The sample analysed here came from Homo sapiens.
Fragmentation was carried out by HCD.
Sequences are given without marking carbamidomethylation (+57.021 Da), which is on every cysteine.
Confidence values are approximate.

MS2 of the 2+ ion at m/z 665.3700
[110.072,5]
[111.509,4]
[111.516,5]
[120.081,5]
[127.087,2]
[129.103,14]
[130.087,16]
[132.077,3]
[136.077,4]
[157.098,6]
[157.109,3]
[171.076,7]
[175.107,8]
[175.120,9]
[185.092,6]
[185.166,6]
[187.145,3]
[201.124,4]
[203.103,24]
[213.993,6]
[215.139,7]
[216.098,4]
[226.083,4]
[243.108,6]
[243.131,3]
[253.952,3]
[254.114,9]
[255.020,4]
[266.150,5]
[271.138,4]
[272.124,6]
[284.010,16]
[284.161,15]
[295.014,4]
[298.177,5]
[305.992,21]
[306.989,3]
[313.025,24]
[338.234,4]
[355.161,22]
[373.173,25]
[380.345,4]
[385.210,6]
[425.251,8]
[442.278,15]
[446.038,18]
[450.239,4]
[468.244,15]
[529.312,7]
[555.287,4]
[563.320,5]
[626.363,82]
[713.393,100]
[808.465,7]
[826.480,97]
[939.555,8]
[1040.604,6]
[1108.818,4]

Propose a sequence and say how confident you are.
TTSTILSPSPGIR (90%)

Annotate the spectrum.
y1-H2O at 157.109, a2 at 175.107, y1 at 175.120, b2-H2O at 185.092, internal TI-CO at 187.145, internal LS at 201.124, b2 at 203.103, internal TI at 215.139, b3-H2O at 272.124, internal LSP at 298.177, b4-H2O at 373.173, internal LSPS at 385.210, y4-NH3 at 425.251, y4 at 442.278, y5 at 529.312, y6 at 626.363, y7 at 713.393, y8-H2O at 808.465, y8 at 826.480, y9 at 939.555, y10 at 1040.604

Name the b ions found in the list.
b2.

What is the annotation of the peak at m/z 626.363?
For m/z 626.363, the assignment is y6: the last 6 residues (PSPGIR), charge 1+.